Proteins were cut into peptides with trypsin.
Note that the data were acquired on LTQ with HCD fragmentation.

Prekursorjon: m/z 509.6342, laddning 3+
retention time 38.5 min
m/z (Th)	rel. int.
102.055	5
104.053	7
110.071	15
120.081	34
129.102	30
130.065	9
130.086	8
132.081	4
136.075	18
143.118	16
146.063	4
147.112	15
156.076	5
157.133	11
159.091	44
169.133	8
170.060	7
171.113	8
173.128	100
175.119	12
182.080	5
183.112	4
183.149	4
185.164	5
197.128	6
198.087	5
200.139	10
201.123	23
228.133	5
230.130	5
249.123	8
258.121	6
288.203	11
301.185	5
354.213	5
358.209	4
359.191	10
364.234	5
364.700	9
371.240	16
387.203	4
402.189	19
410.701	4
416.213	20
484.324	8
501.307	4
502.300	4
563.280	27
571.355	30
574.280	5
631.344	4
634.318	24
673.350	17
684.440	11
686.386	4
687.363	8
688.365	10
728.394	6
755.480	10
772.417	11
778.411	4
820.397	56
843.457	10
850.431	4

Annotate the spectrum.
175.119 y1 +R
371.240 y3 +PV
484.324 y4 +L
571.355 y5 +S
684.440 y6 +I
755.480 y7 +A
416.213 b4
574.280 b6 +GT
673.350 b7 +V
772.417 b8 +V
843.457 b9 +A
354.213 y3-NH3
102.055 imm E

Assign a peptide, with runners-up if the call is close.
1. KGETGTVVAISLPVR | 0.99

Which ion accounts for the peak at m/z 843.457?
Ion: b9. m/z: 843.457. Corresponds to the first 9 residues (KGETGTVVA), charge 1+.

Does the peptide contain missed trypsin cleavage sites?
1, located after K1.

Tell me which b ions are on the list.
b4, b6, b7, b8 and b9.